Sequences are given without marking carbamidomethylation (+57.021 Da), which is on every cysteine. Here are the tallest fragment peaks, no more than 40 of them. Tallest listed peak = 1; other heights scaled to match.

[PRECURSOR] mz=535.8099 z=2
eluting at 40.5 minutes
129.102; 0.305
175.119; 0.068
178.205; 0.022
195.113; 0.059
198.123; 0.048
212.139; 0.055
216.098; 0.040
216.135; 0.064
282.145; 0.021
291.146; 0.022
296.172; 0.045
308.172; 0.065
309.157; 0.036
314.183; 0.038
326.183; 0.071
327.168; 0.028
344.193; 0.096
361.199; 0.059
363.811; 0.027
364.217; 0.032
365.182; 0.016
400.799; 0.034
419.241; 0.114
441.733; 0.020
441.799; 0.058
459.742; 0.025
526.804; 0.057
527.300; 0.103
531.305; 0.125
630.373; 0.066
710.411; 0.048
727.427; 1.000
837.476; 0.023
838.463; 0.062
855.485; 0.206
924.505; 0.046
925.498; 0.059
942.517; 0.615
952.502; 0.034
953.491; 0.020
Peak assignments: 727.43: y6, 942.52: y8, 855.49: y7, 531.31: y4, 527.30: parent-NH3++, 344.19: b3, 326.18: b3-H2O, 175.12: y1, 630.37: y5, 216.14: b2, 838.46: y7-NH3, 925.50: y8-NH3, 361.20: y2, 526.80: parent-H2O++, 198.12: b2-H2O, 924.51: y8-H2O, 216.10: internal SQ, 364.22: y6++, 327.17: b3-NH3
Likeliest peptide: KSQPVGLWR (99%)
Mods: none; Molecular formula: C49H79N15O12; Calculated mass: 1069.6033 Da; Explained intensity: 72%; Bond coverage: 7 of 8; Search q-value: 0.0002; Observed mass: 1069.605 Da

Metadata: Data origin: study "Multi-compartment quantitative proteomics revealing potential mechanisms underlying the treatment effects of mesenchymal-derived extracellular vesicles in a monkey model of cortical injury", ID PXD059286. Organism of origin: Macaca mulatta. Sample details: material: depleted plasma; health: cortical injury of primary motor cortex; time: 14 days after injury (before second infusion). The proteins underwent trypsin digestion. Acquisition: HCD on Orbitrap Fusion Lumos.